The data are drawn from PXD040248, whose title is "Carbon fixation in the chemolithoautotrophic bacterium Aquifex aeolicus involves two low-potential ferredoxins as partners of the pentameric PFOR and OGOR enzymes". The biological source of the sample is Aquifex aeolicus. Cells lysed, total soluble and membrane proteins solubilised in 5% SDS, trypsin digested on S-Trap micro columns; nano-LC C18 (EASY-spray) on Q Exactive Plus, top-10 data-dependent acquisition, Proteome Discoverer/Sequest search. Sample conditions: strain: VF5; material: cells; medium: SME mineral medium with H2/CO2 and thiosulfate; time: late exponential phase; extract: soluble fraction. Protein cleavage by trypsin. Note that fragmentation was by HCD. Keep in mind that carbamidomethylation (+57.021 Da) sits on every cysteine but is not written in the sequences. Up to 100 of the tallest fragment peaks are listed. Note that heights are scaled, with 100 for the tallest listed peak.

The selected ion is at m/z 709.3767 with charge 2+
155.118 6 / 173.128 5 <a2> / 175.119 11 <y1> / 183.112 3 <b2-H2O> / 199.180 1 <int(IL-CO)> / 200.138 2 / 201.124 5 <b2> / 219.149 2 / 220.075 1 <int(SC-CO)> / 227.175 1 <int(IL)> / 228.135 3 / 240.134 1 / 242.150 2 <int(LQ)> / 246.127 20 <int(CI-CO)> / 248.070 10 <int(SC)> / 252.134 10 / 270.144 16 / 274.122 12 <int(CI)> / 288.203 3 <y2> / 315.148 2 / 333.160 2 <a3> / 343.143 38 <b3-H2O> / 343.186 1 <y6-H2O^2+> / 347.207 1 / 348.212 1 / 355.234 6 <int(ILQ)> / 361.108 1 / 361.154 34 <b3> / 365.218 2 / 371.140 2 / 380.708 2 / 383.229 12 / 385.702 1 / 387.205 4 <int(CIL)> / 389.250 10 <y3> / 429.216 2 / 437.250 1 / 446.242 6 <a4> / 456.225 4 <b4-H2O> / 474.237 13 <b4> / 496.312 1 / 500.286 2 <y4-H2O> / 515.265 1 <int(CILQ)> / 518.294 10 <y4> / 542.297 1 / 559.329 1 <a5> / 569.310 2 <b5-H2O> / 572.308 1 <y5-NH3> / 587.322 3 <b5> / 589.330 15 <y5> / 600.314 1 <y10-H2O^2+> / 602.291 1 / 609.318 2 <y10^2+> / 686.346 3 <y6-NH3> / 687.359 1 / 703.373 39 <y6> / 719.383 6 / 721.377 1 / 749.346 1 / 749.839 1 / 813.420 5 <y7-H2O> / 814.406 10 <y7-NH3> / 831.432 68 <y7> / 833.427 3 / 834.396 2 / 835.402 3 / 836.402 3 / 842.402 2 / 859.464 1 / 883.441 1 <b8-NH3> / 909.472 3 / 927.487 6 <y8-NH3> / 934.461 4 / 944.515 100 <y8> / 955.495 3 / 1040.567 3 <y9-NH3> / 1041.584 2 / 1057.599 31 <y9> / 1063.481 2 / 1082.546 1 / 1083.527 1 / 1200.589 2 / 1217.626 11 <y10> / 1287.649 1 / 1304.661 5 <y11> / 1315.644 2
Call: LSCILQNAETIR 99%
Mods: only the fixed ones
Molecular formula: C59H104N18O20S
Theoretical neutral mass: 1416.7395 Da
Bonds covered: 11 of 11
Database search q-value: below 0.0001
From protein: 3-dehydroquinate synthase homolog (aq_1922, O67751)
Position in protein: 278-289
Precursor neutral mass: 1416.739 Da
Residues whose order the peaks leave open: none